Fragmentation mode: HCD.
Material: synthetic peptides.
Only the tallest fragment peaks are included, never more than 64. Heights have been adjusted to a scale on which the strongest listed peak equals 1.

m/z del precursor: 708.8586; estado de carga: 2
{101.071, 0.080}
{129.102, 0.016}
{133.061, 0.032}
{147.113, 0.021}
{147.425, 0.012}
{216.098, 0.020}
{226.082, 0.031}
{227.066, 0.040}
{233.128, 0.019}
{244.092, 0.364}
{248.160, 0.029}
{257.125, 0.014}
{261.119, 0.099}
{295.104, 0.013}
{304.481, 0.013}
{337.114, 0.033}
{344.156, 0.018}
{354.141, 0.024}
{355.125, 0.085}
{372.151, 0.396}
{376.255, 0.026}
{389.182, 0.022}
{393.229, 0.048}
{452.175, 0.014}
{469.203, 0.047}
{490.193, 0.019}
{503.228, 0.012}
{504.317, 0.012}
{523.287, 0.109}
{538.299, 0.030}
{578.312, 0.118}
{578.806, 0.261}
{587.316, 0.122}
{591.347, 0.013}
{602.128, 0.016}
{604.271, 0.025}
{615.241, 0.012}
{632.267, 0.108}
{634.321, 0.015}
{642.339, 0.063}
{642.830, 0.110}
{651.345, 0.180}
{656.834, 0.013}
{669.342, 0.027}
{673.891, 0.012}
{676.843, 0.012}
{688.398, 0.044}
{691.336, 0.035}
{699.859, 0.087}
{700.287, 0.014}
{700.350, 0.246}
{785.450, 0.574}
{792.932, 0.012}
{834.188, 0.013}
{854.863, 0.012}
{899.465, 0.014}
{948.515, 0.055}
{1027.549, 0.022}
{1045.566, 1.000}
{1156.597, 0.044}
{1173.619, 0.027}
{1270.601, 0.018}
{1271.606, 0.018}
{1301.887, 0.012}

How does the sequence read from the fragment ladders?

The neutral mass calculated from the precursor m/z 708.8586 and charge 2+ is 1415.703 Da.

y series, read from the C-terminus, beginning at water plus a proton (19.018):
y1 147.113: +128.095 = K
y2 248.160: +101.047 = T
y3 376.255: +128.095 = K
y4 504.317: +128.062 = Q
y5 591.347: +87.030 = S
y6 688.398: +97.051 = P
y7 785.450: +97.052 = P
y8 948.515: +163.065 = Y
y9 1045.566: +97.051 = P
y10 1173.619: +128.053 = Q
What remains between the final y ion and the whole peptide (MH+)? 243.09 = possibly D + Q, or E + N, or G + W (order not shown)

In the b series, reading runs from the N-terminus and begins at a proton (1.007):
b2 244.092: +243.085 = possibly D + Q, or E + N, or G + W (order not shown)
b3 372.151: +128.059 = Q
b4 469.203: +97.052 = P
b5 632.267: +163.064 = Y
b? 1270.601: +638.334 = an unassigned stretch
Interval from the last b ion to the full peptide (MH+ less H2O): 128.10 = K

Reading, N- to C-terminus: [243.085 Da]QPYPPSQKTK (unresolved stretches are given as masses).

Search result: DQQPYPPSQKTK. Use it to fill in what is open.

DQ weighs 243.086, for the gap of 243.085.
The peptide's calculated mass is 1415.704 Da.

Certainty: very strong
Peak annotations: 101.071 is immonium Q, 129.102 is y1-H2O, 147.113 is y1, 216.098 is a2, 226.082 is b2-H2O, 227.066 is b2-NH3, 244.092 is b2, 248.160 is y2, 257.125 is int QQ, 344.156 is a3, 354.141 is b3-H2O, 355.125 is b3-NH3, 372.151 is b3, 376.255 is y3, 389.182 is int QPY, 393.229 is y7++, 452.175 is b4-NH3, 469.203 is b4, 504.317 is y4, 523.287 is y9++, 538.299 is int PPSQK, 578.312 is y10-H2O++, 578.806 is y10-NH3++, 587.316 is y10++, 591.347 is y5, 604.271 is a5, 615.241 is b5-NH3, 632.267 is b5, 642.339 is y11-H2O++, 642.830 is y11-NH3++, 651.345 is y11++, 688.398 is y6, 699.859 is parent-H2O++, 700.350 is parent-NH3++, 785.450 is y7, 948.515 is y8, 1027.549 is y9-H2O, 1045.566 is y9, 1156.597 is y10-NH3, 1173.619 is y10, 1270.601 is b11, 1271.606 is b11 iso1